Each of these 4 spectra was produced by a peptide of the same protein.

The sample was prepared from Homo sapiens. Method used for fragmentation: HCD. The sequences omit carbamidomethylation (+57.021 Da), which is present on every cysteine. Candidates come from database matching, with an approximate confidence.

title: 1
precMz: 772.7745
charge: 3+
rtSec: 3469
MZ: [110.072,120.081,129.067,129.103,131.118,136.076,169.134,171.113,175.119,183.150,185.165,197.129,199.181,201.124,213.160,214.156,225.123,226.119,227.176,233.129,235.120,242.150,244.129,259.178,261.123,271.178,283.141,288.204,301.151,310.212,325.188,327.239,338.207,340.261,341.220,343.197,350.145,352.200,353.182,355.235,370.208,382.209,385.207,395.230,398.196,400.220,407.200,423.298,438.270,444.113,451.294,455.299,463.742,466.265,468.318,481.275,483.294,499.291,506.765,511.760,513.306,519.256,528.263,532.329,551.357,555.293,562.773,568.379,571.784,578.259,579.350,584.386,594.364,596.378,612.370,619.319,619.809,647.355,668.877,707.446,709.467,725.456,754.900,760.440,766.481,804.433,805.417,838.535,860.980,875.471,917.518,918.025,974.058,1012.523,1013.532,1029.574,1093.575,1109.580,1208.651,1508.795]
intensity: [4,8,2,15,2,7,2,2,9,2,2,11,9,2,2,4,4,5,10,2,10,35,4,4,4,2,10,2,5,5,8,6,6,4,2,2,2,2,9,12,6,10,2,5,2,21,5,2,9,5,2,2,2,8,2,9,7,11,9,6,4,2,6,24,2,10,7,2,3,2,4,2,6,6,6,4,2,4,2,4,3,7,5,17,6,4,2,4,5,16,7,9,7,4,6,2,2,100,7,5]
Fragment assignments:
mz,ion
175.119,y1
288.204,y2
532.329,y4
647.355,y5
760.440,y6
875.471,y7
1012.523,y8
506.765,y8++
1109.580,y9
555.293,y9++
1208.651,y10
668.877,y11++
1508.795,y13
754.900,y13++
804.433,y14++
860.980,y15++
917.518,y16++
974.058,y17++
129.067,b2
242.150,b3
370.208,b4
483.294,b5
596.378,b6
709.467,b7
271.178,y2-NH3
1029.574,y18-NH3++
352.200,b4-H2O
353.182,b4-NH3
466.265,b5-NH3
579.350,b6-NH3
214.156,a3
455.299,a5
568.379,a6
169.134,internal VP-CO
185.165,internal LV-CO
197.129,internal VP
199.181,internal LL-CO
213.160,internal LV
227.176,internal LL
235.120,internal PH
244.129,internal DK
301.151,internal GDK
340.261,internal LLL
343.197,internal DKV
350.145,internal PHD
355.235,internal LQL
385.207,internal LVGD
400.220,internal VGDK
468.318,internal LQLL
578.259,internal PHDLD
110.072,H immonium
918.025,y16++ 13C
Candidates:
1. GALQLLLVGDKVPHDLDMLLR (99%)

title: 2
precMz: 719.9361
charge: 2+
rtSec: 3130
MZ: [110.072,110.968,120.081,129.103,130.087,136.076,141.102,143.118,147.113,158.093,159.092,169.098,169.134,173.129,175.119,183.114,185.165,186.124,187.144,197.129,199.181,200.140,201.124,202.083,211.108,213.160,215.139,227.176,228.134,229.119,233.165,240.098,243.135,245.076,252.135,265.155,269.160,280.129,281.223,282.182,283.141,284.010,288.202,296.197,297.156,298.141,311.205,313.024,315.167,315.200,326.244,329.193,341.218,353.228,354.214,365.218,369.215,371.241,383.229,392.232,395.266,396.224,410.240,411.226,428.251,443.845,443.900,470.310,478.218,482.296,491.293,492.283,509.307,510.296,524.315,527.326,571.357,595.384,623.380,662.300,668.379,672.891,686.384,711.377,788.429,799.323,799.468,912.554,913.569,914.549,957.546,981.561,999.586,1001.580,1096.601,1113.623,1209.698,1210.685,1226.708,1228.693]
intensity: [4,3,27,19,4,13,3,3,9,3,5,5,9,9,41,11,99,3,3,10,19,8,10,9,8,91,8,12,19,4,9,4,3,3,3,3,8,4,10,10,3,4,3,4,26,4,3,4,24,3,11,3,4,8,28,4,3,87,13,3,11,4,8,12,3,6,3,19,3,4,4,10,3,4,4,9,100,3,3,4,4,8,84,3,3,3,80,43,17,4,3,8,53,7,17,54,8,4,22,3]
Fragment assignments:
mz,ion
175.119,y1
371.241,y3
470.310,y4
571.357,y5
686.384,y6
799.468,y7
912.554,y8
999.586,y9
1113.623,y10
1226.708,y11
213.160,b2
326.244,b3
158.093,y1-NH3
353.228,y3-H2O
354.214,y3-NH3
668.379,y6-H2O
491.293,y9-H2O++
1096.601,y10-NH3
509.307,b5-H2O
510.296,b5-NH3
623.380,b6-NH3
185.165,a2
169.134,internal VP-CO
173.129,internal SL-CO
183.114,internal SL-H2O
197.129,internal VP
199.181,internal LL-CO
200.140,internal LN-CO
201.124,internal SL
202.083,internal NS
227.176,internal LL
228.134,internal LN
229.119,internal LD
296.197,internal VPV
297.156,internal LNS-H2O
315.167,internal LNS
341.218,internal LLN
428.251,internal LLNS
Candidates:
1. VLLNSLLDTVPVR (99%)

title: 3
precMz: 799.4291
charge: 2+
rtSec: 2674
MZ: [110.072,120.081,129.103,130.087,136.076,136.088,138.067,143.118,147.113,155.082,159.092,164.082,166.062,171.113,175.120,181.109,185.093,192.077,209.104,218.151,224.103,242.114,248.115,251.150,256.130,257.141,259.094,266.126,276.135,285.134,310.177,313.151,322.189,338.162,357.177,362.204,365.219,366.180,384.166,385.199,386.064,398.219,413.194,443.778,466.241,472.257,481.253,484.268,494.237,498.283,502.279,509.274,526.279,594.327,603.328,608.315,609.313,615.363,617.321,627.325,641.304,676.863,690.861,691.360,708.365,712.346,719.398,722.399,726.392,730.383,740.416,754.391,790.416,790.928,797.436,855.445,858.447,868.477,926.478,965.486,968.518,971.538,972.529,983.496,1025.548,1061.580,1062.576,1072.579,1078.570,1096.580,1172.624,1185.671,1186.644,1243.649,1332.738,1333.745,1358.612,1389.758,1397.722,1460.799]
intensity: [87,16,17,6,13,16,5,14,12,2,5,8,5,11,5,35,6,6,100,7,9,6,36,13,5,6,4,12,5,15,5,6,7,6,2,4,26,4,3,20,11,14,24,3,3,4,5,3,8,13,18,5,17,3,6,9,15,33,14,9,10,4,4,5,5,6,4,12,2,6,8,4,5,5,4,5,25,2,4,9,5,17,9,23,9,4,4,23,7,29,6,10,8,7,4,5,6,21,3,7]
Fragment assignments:
mz,ion
147.113,y1
218.151,y2
365.219,y3
502.279,y4
615.363,y5
730.383,y6
858.447,y8
971.538,y9
1072.579,y10
1185.671,y11
1332.738,y12
1389.758,y13
1460.799,y14
209.104,b2
266.126,b3
413.194,b4
526.279,b5
627.325,b6
740.416,b7
797.436,b8
868.477,b9
983.496,b10
1096.580,b11
617.321,b12++
690.861,b13++
129.103,y1-H2O
130.087,y1-NH3
484.268,y4-H2O
248.115,b3-H2O
609.313,b6-H2O
722.399,b7-H2O
965.486,b10-H2O
1078.570,b11-H2O
608.315,b12-H2O++
181.109,a2
385.199,a4
498.283,a5
790.416,parent-H2O++
790.928,parent-NH3++
143.118,internal IG-CO
171.113,internal IG
251.150,internal LH
257.141,internal HF-CO
276.135,internal AGF
285.134,internal HF
357.177,internal IGAD
366.180,internal DLH
398.219,internal LHF
110.072,H immonium
120.081,F immonium
691.360,b13++ 13C
1333.745,y12 13C
Candidates:
1. HAGFLTIGADLHFAK (99%)

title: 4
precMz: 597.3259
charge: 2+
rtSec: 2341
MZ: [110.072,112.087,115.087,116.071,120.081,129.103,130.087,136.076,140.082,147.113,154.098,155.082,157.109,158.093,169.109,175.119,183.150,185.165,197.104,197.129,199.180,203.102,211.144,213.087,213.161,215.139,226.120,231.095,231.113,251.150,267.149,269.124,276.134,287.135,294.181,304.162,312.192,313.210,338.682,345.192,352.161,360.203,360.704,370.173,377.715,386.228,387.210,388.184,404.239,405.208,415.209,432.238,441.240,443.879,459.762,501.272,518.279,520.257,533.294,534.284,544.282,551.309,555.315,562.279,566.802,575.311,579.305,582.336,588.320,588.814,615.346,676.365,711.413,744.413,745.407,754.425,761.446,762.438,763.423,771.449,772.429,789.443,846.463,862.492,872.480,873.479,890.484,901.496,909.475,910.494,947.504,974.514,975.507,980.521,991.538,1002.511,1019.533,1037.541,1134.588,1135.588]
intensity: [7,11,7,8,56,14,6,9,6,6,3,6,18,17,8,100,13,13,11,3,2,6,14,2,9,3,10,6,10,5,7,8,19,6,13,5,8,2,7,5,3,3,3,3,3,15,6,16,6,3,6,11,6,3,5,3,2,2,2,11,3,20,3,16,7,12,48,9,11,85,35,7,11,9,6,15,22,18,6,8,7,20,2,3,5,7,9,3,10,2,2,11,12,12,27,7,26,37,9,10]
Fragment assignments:
mz,ion
175.119,y1
304.162,y2
405.208,y3
615.346,y5
909.475,y7
980.521,y8
1037.541,y9
432.238,b4
579.305,b5
338.682,b6++
789.443,b7
890.484,b8
1019.533,b9
157.109,y1-H2O
158.093,y1-NH3
287.135,y2-NH3
388.184,y3-NH3
501.272,y4-NH3
197.104,b2-NH3
415.209,b4-NH3
562.279,b5-NH3
872.480,b8-H2O
1002.511,b9-NH3
404.239,a4
551.309,a5
761.446,a7
862.492,a8
991.538,a9
588.320,parent-H2O++
588.814,parent-NH3++
183.150,internal PL-CO
197.129,internal LT-H2O
211.144,internal PL
215.139,internal LT
276.134,internal GAF
294.181,internal PLT-H2O
312.192,internal PLT
112.087,R-NH3 immonium
120.081,F immonium
Candidates:
1. RGAFFPLTER (99%)

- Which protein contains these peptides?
  Phospholipid transfer protein (PLTP, P55058).

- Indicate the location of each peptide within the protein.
  VLLNSLLDTVPVR (194-206), RGAFFPLTER (235-244), GALQLLLVGDKVPHDLDMLLR (284-304), HAGFLTIGADLHFAK (452-466).

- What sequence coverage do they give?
  The peptides cover 59 of the 493 residues, i.e. 12%.